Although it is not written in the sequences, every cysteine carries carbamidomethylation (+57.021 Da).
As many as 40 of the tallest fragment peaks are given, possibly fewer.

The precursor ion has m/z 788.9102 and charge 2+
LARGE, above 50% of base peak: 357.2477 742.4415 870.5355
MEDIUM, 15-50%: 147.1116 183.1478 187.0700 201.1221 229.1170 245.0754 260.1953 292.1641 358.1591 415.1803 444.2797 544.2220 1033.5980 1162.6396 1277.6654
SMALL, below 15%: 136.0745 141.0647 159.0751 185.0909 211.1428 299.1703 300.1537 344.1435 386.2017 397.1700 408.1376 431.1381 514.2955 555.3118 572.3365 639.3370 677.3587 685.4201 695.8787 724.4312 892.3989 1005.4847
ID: ADLDEYKGLQSPLK
Reliability: 0.99
Modifications: none | Share of listed intensity explained: 95% | Backbone bonds with an ion: 12 of 13 | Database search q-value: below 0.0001 | Protein's organism: Flavobacterium johnsoniae | Precursor neutral mass: 1575.806 Da | Order taken from the database: A1-D2
Fragment ions: {"136.0745": "imm. Y", "147.1116": "y1", "159.0751": "a2", "183.1478": "internal-PL-CO", "185.0909": "internal-SP", "187.0700": "b2", "201.1221": "internal-DL-CO", "211.1428": "internal-PL", "229.1170": "internal-DL", "245.0754": "internal-DE", "260.1953": "y2", "292.1641": "internal-YK", "299.1703": "internal-GLQ", "300.1537": "b3", "344.1435": "internal-DLD", "357.2477": "y3", "358.1591": "internal-LDE", "386.2017": "internal-GLQS", "397.1700": "b4-H2O", "408.1376": "internal-DEY", "415.1803": "b4", "444.2797": "y4", "544.2220": "b5", "555.3118": "y5-NH3", "572.3365": "y5", "639.3370": "y11^2+", "685.4201": "y6", "695.8787": "y12^2+", "724.4312": "y7-H2O", "742.4415": "y7", "870.5355": "y8", "892.3989": "b8", "1005.4847": "b9", "1033.5980": "y9", "1162.6396": "y10", "1277.6654": "y11"}

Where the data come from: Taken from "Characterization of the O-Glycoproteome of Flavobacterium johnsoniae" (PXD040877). The sample was obtained from Flavobacterium johnsoniae UW101. Protein cleavage by trypsin. Source instrument: Orbitrap Fusion Lumos.